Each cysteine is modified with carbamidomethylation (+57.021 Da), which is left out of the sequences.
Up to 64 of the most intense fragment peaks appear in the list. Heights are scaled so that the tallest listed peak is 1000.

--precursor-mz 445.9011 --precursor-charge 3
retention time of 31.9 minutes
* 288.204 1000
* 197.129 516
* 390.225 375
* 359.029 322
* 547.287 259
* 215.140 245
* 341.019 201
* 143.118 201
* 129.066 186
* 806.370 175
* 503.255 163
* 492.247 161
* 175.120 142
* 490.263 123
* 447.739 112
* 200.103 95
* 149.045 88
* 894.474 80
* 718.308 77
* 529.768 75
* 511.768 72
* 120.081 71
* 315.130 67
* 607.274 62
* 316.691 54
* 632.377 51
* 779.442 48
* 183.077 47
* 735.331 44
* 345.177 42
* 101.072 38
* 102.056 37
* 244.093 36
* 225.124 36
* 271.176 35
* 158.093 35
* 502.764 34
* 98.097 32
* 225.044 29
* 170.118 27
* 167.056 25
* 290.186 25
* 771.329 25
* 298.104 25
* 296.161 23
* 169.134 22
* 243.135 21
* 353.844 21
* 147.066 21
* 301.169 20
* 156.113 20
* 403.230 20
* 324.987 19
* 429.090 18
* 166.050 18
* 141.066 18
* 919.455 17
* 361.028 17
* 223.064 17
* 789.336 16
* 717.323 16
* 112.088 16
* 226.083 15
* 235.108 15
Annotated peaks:
m/z 288.204: y2
m/z 547.287: y9(2+)
m/z 215.140: a2
m/z 503.255: y8-NH3(2+)
m/z 492.247: internal EFKS
m/z 175.120: y1
m/z 490.263: y4
m/z 447.739: y7(2+)
m/z 200.103: internal AQ
m/z 894.474: y7
m/z 511.768: y8(2+)
m/z 120.081: imm F
m/z 101.072: imm Q
m/z 102.056: a1
m/z 225.124: b2-H2O
m/z 271.176: y2-NH3
m/z 158.093: y1-NH3
m/z 502.764: y8-H2O(2+)
m/z 296.161: b3-H2O
m/z 243.135: b2
m/z 301.169: y5-NH3(2+)
m/z 403.230: y3
m/z 112.088: imm R-NH3
Rank 1: EIAQEFKSDLR [0.99]
Elemental formula: C58H94N16O20 | Mass error: -1.2 ppm | Matched intensity: 48% | Bonds covered: 7 of 10 | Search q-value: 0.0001 | Species: Gibberella zeae | Observed mass: 1334.681 Da

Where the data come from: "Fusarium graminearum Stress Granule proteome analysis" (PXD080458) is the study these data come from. The sample is from Fusarium graminearum. Stress granule-enriched fraction separated by SDS-PAGE; bands excised and trypsin digested; EASY-nLC-1000 with PepMap C18, 90 min gradient; Q Exactive, positive mode, data-dependent top-10 HCD. Sample details: extract: stress granule-enriched fraction. Protease for the digest: trypsin. Spectra were acquired on Q Exactive.